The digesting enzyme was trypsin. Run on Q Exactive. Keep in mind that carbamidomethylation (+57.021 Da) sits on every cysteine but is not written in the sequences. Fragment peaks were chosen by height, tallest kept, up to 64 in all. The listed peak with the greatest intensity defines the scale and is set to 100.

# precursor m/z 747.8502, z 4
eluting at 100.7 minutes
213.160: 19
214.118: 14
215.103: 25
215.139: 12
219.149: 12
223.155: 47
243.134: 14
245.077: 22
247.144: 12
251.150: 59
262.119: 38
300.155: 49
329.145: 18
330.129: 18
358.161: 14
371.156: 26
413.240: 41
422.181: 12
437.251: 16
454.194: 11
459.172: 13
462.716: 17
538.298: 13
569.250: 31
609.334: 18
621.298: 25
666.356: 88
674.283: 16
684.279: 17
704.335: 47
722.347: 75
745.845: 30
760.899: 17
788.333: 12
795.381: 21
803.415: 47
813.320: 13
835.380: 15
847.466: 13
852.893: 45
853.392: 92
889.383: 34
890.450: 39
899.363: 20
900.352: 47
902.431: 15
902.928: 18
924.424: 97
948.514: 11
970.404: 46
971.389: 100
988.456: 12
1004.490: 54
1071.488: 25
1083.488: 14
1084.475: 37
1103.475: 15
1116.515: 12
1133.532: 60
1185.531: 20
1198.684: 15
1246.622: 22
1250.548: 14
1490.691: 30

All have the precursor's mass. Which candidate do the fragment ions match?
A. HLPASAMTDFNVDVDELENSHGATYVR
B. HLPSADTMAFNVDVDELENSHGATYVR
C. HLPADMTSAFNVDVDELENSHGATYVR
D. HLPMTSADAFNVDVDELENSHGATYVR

Candidate B, HLPSADTMAFNVDVDELENSHGATYVR. Matched b and y ions per candidate: 19 for A, 22 for B, 20 for C and 20 for D.

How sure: 99%
Identified fragments: {"214.12": "internal-NV", "215.10": "internal-VD", "215.14": "internal-EL-28", "223.16": "a2", "243.13": "internal-EL", "245.08": "internal-DE", "251.15": "b2", "262.12": "internal-FN", "329.15": "internal-NVD", "330.13": "internal-DVD", "358.16": "internal-DEL", "371.16": "internal-PSAD", "437.25": "y3", "459.17": "internal-DVDE", "462.72": "b9^2", "538.30": "y4", "609.33": "y5", "621.30": "b6", "666.36": "y6", "704.34": "b7-18", "722.35": "b7", "745.85": "y13^2", "795.38": "y14^2", "803.42": "y7", "835.38": "b8-18", "852.89": "y15^2", "853.39": "b8", "890.45": "y8", "902.43": "y16^2", "902.93": "y16^2 M+1", "924.42": "b9", "1004.49": "y9", "1071.49": "b10", "1084.48": "b20-18^2", "1116.52": "y10-17", "1133.53": "y10", "1185.53": "b11", "1246.62": "y11", "1490.69": "y13"}